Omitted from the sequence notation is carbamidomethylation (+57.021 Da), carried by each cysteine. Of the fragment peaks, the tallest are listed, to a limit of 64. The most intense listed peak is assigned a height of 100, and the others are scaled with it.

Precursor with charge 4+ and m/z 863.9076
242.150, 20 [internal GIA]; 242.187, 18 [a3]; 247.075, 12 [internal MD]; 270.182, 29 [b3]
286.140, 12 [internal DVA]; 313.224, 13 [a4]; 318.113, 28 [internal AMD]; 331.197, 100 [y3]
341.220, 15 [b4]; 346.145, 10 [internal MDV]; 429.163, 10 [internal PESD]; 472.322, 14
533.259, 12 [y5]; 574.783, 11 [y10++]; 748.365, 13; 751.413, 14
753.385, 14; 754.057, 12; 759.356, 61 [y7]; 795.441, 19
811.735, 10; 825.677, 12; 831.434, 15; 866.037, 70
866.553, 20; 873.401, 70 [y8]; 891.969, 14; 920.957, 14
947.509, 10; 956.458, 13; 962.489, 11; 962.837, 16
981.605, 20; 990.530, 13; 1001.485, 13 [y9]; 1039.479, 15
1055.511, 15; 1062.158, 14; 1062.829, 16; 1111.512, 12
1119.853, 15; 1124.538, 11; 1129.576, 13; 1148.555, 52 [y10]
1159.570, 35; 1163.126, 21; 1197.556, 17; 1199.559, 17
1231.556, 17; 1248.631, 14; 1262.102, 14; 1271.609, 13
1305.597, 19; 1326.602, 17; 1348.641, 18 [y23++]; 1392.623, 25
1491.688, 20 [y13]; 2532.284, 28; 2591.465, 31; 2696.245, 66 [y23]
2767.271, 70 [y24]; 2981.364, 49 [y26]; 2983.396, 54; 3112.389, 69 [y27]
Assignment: VGIAMDVASSEFYKDGKYDLDFKNPESDPSK (confidence 0.90)
Mods: none
Precursor mass error: -3.4 ppm
Share of listed intensity explained: 51%
Backbone bonds with an ion: 12 of 30
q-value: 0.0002
Organism: Candida albicans
Order not shown by the fragments: V1-I3, D6-V7, S9-Y18, D19-D21, P25-E26, S27-D28, P29-K31

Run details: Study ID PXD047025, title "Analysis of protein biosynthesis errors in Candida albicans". Source organism: Candida albicans. Glass-bead lysis, then 12% SDS-PAGE with 8 gel fractions per lane and in-gel tryptic digestion. C18 nanoLC with a 92 min gradient on a Q Exactive, DDA top-10 HCD. Reinjections used exclusion lists of the most abundant peptides. Sample details: strain: T0; genotype: wild type; material: cells; medium: YPD; time: exponential phase (OD 1.0-1.5). Protease used: trypsin. The measurements were made on Q Exactive.